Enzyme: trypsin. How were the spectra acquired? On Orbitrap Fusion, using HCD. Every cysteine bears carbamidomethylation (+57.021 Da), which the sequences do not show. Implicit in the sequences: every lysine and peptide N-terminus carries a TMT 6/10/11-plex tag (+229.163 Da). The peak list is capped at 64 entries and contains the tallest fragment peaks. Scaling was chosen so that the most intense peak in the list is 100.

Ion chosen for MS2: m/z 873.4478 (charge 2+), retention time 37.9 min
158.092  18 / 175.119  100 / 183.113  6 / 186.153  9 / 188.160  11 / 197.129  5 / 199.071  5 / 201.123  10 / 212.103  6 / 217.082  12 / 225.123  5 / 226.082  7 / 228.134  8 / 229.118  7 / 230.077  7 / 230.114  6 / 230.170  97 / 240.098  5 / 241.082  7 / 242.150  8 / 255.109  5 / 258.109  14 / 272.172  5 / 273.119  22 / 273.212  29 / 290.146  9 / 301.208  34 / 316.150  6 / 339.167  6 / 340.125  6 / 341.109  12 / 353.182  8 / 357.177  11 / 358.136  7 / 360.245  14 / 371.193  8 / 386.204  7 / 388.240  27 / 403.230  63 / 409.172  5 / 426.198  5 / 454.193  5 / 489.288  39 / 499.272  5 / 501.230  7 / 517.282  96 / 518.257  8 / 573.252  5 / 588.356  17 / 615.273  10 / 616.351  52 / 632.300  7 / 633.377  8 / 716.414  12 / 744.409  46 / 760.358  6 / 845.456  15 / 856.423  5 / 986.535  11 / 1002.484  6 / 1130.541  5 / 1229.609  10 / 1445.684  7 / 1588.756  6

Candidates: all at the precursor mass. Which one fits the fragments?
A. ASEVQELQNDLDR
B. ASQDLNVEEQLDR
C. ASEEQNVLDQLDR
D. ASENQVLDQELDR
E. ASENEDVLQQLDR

A - ASEVQELQNDLDR. Tally of matched b and y ions: 16 for A, 8 for B, 8 for C, 8 for D and 10 for E.

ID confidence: 99%
Assignments:
158.092 → y1-NH3
175.119 → y1
199.071 → internal SE-H2O
201.123 → internal EV-CO
217.082 → internal SE
228.134 → internal VQ
229.118 → internal EV
230.077 → internal ND
230.114 → internal QE-CO
230.170 → cleaved tag
240.098 → internal QE-H2O
242.150 → internal LQ
258.109 → internal QE
273.119 → y2-NH3
273.212 → a1
290.146 → y2
301.208 → b1
316.150 → internal SEV
339.167 → internal EVQ-H2O
353.182 → internal QEL-H2O
357.177 → internal EVQ
358.136 → internal QND
360.245 → a2
371.193 → internal QEL
386.204 → y3-NH3
388.240 → b2
403.230 → y3
489.288 → a3
499.272 → b3-H2O
501.230 → y4-NH3
517.282 → b3
518.257 → y4
588.356 → a4
615.273 → y5-NH3
616.351 → b4
632.300 → y5
716.414 → a5
744.409 → b5
760.358 → y6
856.423 → b6-NH3
986.535 → b7
1002.484 → y8
1130.541 → y9
1229.609 → y10
1445.684 → y12